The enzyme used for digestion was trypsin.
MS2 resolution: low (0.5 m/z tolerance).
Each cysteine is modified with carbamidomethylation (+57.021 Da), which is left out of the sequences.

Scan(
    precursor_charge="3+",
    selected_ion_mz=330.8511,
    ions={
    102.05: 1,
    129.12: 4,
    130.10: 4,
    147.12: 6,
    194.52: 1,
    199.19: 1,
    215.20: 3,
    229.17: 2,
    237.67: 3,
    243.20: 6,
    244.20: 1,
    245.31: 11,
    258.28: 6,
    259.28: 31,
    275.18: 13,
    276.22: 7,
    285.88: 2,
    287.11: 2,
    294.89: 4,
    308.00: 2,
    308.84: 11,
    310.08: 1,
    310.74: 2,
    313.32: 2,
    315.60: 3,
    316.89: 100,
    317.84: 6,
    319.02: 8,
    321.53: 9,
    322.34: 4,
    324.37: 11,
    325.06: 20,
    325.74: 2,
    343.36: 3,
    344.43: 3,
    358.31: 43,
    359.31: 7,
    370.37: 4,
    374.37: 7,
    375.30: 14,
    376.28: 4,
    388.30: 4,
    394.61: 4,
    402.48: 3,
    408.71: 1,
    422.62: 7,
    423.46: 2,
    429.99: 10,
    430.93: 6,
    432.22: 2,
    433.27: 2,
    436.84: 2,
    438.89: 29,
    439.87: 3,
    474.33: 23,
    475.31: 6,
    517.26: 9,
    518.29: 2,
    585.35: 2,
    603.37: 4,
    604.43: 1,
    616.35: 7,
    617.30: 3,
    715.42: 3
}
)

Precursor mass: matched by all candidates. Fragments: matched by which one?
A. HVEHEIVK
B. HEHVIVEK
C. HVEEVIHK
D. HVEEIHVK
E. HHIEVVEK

HHIEVVEK (E).

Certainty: 0.99
Peak labels: 147.12 is y1; 375.30 is y3; 474.33 is y4; 237.67 is y4²⁺; 603.37 is y5; 275.18 is b2; 388.30 is b3; 517.26 is b4; 259.28 is b4²⁺; 616.35 is b5; 308.84 is b5²⁺; 715.42 is b6; 358.31 is b6²⁺; 325.06 is precursor-H2O³⁺; 376.28 is y3 13C; 475.31 is y4 13C; 518.29 is b4 13C; 604.43 is y5 13C; 617.30 is b5 13C